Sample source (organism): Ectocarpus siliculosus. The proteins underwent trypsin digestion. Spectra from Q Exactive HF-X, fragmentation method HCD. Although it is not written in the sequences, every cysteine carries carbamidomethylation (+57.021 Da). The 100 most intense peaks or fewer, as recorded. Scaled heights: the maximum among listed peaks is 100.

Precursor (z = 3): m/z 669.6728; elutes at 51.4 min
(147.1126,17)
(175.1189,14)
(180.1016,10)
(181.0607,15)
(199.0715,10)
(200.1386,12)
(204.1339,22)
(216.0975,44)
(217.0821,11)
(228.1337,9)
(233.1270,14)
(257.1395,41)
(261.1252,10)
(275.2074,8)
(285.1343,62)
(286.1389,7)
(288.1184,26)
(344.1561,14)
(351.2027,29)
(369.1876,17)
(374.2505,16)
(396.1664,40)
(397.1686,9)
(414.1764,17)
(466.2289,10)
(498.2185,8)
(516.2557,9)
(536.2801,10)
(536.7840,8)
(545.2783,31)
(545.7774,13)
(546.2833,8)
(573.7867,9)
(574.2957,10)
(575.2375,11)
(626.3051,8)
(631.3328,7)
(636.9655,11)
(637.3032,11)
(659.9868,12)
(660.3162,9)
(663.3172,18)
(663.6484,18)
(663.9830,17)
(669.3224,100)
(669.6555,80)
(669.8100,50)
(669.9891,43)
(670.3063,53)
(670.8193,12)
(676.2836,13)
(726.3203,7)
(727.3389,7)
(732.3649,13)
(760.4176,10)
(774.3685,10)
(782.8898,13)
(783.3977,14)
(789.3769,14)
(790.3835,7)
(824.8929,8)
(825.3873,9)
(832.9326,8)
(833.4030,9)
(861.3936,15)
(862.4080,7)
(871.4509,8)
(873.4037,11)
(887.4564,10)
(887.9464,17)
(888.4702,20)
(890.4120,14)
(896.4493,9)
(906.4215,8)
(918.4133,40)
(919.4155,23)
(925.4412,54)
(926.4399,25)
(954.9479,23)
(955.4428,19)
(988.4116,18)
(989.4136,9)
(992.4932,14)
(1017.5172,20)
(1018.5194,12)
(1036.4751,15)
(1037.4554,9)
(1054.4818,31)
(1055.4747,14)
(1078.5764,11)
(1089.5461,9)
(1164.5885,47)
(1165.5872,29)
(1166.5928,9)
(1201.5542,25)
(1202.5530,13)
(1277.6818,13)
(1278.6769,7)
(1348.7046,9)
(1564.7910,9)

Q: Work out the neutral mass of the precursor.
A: From (m/z − 1.00728) × 3 we get 2005.997 Da.

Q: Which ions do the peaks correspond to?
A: 147.1126 y1 +K; 275.2074 y2 +K; 760.4176 y6; 888.4702 y7 +Q; 1017.5172 y8 +E; 1164.5885 y9 +F; 1277.6818 y10 +I; 1348.7046 y11 +A; 1564.7910 y13 +SE; 782.8898 y13^2+; 896.4493 y15^2+ +QV; 216.0975 b2 +SQ; 344.1561 b3 +Q; 871.4509 y7-17; 573.7867 y9-18^2+; 887.4564 y15-18^2+; 887.9464 y15-17^2+; 199.0715 b2-17; 288.1184 internal SEA; 783.3977 y13^2+ iso1; 1018.5194 y8 iso1; 1165.5872 y9 iso1; 1166.5928 y9 iso2; 1278.6769 y10 iso1

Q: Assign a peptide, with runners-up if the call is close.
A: SQQVSEAIFEQEENLKK 99%
Likely also present: HFEPTNFDFGK/2 at m/z 669.81, with 204.1339 y2; 285.1343 b2; 351.2027 y3; 414.1764 b3; 466.2289 y4; 726.3203 b6; 727.3389 y6; 925.4412 y8; 988.4116 b8; 1054.4818 y9; 1201.5542 y10